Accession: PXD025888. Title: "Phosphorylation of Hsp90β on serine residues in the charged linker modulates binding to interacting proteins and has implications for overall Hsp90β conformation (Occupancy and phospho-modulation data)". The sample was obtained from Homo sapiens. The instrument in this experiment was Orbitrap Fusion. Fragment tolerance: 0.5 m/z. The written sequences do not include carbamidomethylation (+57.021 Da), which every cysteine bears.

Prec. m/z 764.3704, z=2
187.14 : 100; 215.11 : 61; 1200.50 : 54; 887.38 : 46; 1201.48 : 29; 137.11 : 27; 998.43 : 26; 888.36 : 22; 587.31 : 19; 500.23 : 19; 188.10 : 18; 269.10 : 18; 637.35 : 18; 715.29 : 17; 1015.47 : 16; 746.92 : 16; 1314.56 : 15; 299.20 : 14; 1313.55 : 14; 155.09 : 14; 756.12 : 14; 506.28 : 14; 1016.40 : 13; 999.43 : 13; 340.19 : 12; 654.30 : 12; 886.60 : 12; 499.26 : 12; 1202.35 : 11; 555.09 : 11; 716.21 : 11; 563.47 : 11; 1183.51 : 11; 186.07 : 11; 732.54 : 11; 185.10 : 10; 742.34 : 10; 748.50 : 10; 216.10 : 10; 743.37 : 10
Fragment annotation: 187.14 a2, 215.11 b2, 1200.50 y11, 887.38 y8, 1201.48 y11 isotope, 137.11 y1-H2O, 998.43 y9-NH3, 888.36 y8 isotope, 587.31 y5, 500.23 y4, 269.10 y2, 715.29 y6, 1015.47 y9, 1314.56 y12 isotope, 1313.55 y12, 155.09 y1, 1016.40 y9 isotope, 999.43 y9-NH3 isotope, 340.19 y3, 499.26 y9-H2O++, 1183.51 y11-NH3
Putative peptide: TIIGQQGDQSCANK[+8.0142], 99%
Mods: a heavy SILAC label on K14; Chemical formula: C54[13C]6H102N18[15N]2O24S; Calculated mass: 1526.7239 Da; Precursor error: +1.6 ppm; Share of listed intensity explained: 70%; Cleavages seen: 10 of 13; Measured neutral mass: 1526.726 Da; Order not fixed by the main ion series: T1-I2, G4-Q5, G7-D8